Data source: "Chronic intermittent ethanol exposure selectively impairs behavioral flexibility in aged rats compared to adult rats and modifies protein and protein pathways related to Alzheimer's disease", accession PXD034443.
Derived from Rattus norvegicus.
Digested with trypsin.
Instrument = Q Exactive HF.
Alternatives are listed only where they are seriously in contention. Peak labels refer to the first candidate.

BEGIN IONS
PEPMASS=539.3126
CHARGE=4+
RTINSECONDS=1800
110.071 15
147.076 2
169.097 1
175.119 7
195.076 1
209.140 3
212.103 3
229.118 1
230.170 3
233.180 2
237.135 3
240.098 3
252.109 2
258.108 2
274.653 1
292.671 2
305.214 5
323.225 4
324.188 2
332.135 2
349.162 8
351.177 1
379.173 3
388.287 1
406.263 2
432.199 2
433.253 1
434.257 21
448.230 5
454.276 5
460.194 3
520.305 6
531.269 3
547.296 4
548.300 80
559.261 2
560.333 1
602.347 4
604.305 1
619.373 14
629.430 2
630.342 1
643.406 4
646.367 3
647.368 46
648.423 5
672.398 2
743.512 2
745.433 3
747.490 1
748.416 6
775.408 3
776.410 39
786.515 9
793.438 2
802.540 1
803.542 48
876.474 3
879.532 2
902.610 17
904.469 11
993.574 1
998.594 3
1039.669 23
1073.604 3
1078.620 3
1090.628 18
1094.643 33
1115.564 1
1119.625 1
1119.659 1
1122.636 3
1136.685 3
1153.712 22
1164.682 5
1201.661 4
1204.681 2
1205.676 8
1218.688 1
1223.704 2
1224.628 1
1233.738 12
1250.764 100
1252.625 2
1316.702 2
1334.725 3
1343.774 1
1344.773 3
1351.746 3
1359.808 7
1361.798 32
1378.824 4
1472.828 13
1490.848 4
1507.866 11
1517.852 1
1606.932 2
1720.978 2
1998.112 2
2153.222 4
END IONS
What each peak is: 175.119 is y1+ +R, 803.542 is y4+ +PVK(+304.21), 902.610 is y5+ +V, 1039.669 is y6+ +H, 1153.712 is y7+ +N, 1250.764 is y8+ +P, 1378.824 is y9+ +Q, 1507.866 is y10+ +E, 1606.932 is y11+ +V, 1720.978 is y12+ +N, 434.257 is b1+ +(+304.21)-E, 548.300 is b2+ +N, 647.368 is b3+ +V, 776.410 is b4+ +E, 904.469 is b5+ +Q, 1115.564 is b7+ +PN, 1252.625 is b8+ +H, 786.515 is y4-NH3+, 1136.685 is y7-NH3+, 1233.738 is y8-NH3+, 1361.798 is y9-NH3+, 1490.848 is y10-NH3+, 745.433 is y10-H2O++, 531.269 is b2-NH3+, 630.342 is b3-NH3+, 406.263 is a1+, 520.305 is a2+, 619.373 is a3+, 748.416 is a4+, 876.474 is a5+, 1224.628 is a8+, 209.140 is int. HV-CO, 212.103 is int. PN, 229.118 is int. VE, 237.135 is int. HV, 240.098 is int. EQ-H2O, 252.109 is int. NH, 258.108 is int. EQ, 349.162 is int. PNH, 351.177 is int. NHV, 433.253 is int. HVPV, 448.230 is int. PNHV, 629.430 is int. PVK(+304.21), 110.071 is imm. H, 305.214 is intact tag
Leading candidate: (+304.21)-ENVEQPNHVPVK(+304.21)R
Probability: 99%
Mods: a TMTpro tag on the N-terminus and a TMTpro tag on K12
Elemental formula: C82[13C]14H158N24[15N]4O27
Theoretical neutral mass: 2153.2202 Da
Bond coverage: 10 of 12
Observed mass: 2153.221 Da